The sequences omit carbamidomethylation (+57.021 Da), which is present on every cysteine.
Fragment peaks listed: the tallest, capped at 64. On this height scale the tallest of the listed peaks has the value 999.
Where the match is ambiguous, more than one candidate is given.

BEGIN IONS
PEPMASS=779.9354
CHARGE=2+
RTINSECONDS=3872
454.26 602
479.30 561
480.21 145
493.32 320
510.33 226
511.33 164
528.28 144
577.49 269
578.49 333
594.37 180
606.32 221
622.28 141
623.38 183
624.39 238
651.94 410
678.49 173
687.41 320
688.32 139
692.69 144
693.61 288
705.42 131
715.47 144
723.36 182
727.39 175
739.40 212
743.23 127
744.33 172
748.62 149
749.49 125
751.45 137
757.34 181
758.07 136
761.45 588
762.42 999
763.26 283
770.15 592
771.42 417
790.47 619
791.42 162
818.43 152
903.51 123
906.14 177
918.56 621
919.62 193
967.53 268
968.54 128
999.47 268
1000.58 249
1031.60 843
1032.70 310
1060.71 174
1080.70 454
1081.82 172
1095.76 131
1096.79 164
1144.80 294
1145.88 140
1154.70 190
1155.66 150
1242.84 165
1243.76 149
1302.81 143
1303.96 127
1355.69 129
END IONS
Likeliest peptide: NAAGTILKPVDGFAGK
Estimated probability: 99%
Mods: none | Monoisotopic mass: 1557.8515 Da | Error: +3.0 ppm | Share of listed intensity explained: 44% | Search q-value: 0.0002 | Organism: Myxococcus xanthus | Precursor neutral mass: 1557.856 Da | Stretches of unproven order: N1-A2, G4-T5, P9-V10, G12-A14, G15-K16
Fragment ions: y10 (1031.60) | y9 (918.56) | y8 (790.47) | y5 (479.30) | b11 (1080.70) | prec-18^2 (771.42) | y13^2 (651.94) | y14^2 (687.41) | y10 13C (1032.70) | y11 (1144.80) | b7-17 (624.39) | b6-18 (510.33) | y9 13C (919.62) | b7-18 (623.38) | y6 (594.37) | b14^2 or y14-18^2 (678.49) | b11 13C (1081.82) | y8 13C (791.42) | y5 13C (480.21) | b6 (528.28) | y13 (1302.81) | y11 13C (1145.88) | b8-18 (751.45) | b14 (1355.69) | y13 13C (1303.96)

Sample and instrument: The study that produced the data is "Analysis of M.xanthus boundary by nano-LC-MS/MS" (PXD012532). The biological material was derived from Myxococcus xanthus DK 1622. Experimental condition: strain: DK1622; material: colony cells from interaction zone; medium: CTT agar (1.5%); pairing: wild type with wild type (non-boundary); genotype: wild type. Enzymatic digestion was performed using trypsin. Acquisition details: instrument LTQ Orbitrap Velos, fragmentation CID. Low-resolution MS/MS; allow 0.5 m/z on fragment masses.